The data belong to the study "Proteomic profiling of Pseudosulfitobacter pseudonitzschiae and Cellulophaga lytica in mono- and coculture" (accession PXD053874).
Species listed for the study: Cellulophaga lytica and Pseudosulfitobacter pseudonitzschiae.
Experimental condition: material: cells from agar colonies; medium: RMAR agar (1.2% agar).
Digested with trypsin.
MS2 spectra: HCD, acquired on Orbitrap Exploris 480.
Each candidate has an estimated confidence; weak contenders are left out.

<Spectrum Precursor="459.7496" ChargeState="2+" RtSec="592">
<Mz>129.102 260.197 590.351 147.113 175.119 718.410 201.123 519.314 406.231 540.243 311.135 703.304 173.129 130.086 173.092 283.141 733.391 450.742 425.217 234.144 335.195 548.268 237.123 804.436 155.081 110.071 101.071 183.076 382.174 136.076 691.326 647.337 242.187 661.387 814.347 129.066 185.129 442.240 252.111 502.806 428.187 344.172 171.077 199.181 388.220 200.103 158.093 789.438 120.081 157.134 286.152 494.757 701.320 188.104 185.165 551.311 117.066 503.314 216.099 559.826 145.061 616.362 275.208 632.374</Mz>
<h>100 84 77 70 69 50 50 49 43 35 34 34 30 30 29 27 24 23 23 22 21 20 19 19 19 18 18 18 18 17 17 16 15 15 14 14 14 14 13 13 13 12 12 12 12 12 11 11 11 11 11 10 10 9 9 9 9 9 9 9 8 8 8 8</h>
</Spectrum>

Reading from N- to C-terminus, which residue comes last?
Lysine, symbol K.

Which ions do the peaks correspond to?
{"129.10": "y1-H2O+", "590.35": "y6+", "147.11": "y1+", "718.41": "y8+", "519.31": "y5+", "406.23": "y4+", "311.14": "b4-H2O+", "130.09": "y1-NH3+", "173.09": "a2+", "450.74": "precursor-H2O++", "234.14": "y2+", "335.20": "y3+", "183.08": "b2-H2O+", "382.17": "b5-H2O+", "661.39": "y7+", "388.22": "y4-H2O+", "200.10": "int(AGA)", "789.44": "y9+"}

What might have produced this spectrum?
* EAGAALATSK (0.99)